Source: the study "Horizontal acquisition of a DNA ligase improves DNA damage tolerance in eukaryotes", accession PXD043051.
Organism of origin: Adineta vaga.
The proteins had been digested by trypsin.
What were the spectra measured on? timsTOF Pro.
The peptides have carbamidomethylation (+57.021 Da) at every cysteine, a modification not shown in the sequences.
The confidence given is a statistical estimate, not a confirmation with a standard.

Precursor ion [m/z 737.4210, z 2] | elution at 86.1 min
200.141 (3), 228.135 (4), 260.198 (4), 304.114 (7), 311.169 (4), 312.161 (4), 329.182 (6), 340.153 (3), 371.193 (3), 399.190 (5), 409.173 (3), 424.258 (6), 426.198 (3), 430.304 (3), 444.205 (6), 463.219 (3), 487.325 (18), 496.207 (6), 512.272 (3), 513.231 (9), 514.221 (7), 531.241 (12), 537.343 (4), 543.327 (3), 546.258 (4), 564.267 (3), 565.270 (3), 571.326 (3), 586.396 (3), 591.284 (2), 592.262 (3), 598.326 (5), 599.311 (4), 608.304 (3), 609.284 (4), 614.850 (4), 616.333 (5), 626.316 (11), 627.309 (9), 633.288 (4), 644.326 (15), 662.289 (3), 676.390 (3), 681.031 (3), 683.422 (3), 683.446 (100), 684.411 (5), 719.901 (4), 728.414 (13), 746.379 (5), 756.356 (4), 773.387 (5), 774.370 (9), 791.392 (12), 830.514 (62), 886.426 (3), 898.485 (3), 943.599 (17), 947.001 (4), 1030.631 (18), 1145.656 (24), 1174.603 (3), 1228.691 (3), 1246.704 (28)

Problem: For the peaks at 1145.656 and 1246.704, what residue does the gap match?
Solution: The spacing comes out at 101.048. That corresponds to threonine (T), residue mass 101.048.

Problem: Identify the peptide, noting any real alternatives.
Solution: NLTDSLFPVGGILK (99%)

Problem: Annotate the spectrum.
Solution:
260.198  y2
430.304  y4
487.325  y5
586.396  y6
683.446  y7
830.514  y8
943.599  y9
1030.631  y10
1145.656  y11
1246.704  y12
228.135  b2
329.182  b3
444.205  b4
531.241  b5
644.326  b6
791.392  b7
1228.691  y12-H2O
614.850  y12-H2O(2+)
311.169  b3-H2O
426.198  b4-H2O
513.231  b5-H2O
626.316  b6-H2O
773.387  b7-H2O
774.370  b7-NH3
200.141  a2
616.333  a6
728.414  precursor-H2O(2+)
304.114  int(TDS)
424.258  int(PVGGI)
463.219  int(DSLF)
537.343  int(PVGGIL)

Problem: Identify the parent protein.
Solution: Ig-like domain-containing protein (EDS130_LOCUS21948, A0A814RWQ2, Adineta ricciae), residues 867 to 880.

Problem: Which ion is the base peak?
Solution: The ion y7 accounts for m/z 683.446: the last 7 residues (PVGGILK), charge 1+.